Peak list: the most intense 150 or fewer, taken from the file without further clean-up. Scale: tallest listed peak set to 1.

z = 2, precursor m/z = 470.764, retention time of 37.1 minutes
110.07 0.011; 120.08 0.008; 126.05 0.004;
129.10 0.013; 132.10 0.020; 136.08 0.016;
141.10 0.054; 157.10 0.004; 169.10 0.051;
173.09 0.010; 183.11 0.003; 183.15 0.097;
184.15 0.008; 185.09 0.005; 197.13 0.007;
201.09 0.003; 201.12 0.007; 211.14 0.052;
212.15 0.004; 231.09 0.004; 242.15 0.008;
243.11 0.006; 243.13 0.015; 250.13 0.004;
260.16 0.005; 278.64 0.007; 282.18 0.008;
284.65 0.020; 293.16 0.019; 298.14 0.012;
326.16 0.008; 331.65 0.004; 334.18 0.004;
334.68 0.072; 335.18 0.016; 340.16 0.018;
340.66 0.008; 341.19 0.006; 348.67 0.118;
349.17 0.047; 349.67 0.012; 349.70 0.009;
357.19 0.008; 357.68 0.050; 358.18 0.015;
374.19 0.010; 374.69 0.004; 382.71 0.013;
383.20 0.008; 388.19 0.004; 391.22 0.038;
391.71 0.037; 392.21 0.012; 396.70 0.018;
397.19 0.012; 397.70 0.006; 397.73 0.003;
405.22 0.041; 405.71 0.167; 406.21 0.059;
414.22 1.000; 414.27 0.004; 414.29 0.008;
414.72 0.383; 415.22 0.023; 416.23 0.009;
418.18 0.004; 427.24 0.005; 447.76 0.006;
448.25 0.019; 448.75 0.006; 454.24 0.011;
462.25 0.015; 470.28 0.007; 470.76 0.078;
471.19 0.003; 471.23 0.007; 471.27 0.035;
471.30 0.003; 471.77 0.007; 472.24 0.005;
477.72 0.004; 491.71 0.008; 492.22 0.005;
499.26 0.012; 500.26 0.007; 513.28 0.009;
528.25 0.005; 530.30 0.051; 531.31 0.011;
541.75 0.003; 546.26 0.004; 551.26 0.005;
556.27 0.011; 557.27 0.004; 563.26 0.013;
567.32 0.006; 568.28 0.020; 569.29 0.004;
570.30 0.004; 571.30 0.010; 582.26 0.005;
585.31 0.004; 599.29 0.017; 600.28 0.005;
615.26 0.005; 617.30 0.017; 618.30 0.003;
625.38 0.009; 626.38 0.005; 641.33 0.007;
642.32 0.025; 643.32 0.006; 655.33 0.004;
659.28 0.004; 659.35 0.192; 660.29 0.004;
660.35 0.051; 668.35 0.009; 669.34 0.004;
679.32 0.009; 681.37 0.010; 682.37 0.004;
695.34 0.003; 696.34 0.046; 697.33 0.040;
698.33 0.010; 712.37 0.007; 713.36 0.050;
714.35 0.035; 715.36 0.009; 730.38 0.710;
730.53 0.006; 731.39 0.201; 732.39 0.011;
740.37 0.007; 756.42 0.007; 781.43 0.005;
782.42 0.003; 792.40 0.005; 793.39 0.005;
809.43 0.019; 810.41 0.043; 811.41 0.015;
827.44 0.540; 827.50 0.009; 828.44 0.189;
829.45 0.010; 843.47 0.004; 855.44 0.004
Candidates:
* LPAERNQL (confidence 99%)
Formula: C40H69N13O13
Theoretical neutral mass: 939.5138 Da
Intensity explained: 81%
Cleavages seen: 7 of 7
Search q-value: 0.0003
From protein: Amine oxidase [flavin-containing] A (MAOA, P21397)
Observed mass: 939.513 Da
What each peak is:
414.22  y7^2
730.38  y6
827.44  y7
414.72  y7^2 isotope
731.39  y6 isotope
659.35  y5
828.44  y7 isotope
405.71  y7-17^2
183.15  a2
470.76  precursor^2
406.21  y7-17^2 isotope
141.10  int PA-28
211.14  b2
530.30  y4
169.10  int PA
660.35  y5 isotope
713.36  y6-17
696.34  int PAERNQ
810.41  y7-17
405.22  b7^2
471.27  precursor^2 isotope
714.35  y6-17 isotope
642.32  y5-17
415.22  y7^2 2nd isotope
132.10  y1
568.28  int PAERN
809.43  b7
396.70  b7-17^2
462.25  precursor-17^2
811.41  y7-17 isotope
243.13  y2-17
298.14  int PAE
454.24  int PAER
732.39  y6 2nd isotope
531.31  y4 isotope
681.37  b6
173.09  int AE-28
829.45  y7 2nd isotope
715.36  y6-17 2nd isotope
513.28  y4-17
282.18  b3
242.15  y2-18
184.15  a2 isotope
357.19  y6-17^2
641.33  y5-18
712.37  y6-18
471.23  int AERN
643.32  y5-17 isotope
567.32  b5
341.19  b6^2
243.11  int NQ
792.40  b7-17
260.16  y2
781.43  a7
528.25  int ERNQ
569.29  int PAERN isotope
212.15  b2 isotope
682.37  b6 isotope
201.09  int AE

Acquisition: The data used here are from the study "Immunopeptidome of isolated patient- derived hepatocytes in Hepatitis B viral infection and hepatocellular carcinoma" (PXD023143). The sample derives from Homo sapiens. HLA-I immunoprecipitation from isolated hepatocytes; peptides eluted with 0.15% TFA, 10 kDa filtered, C18/HLB desalted; nanoLC (50 cm C18, 2 h gradient) on Orbitrap Fusion Lumos, positive mode, DDA with HCD fragmentation. Experimental condition: extract: HLA-I bound peptides (immunoprecipitation). Measurement was carried out with no protease digestion. MS2 spectra: HCD, acquired on Orbitrap Fusion Lumos.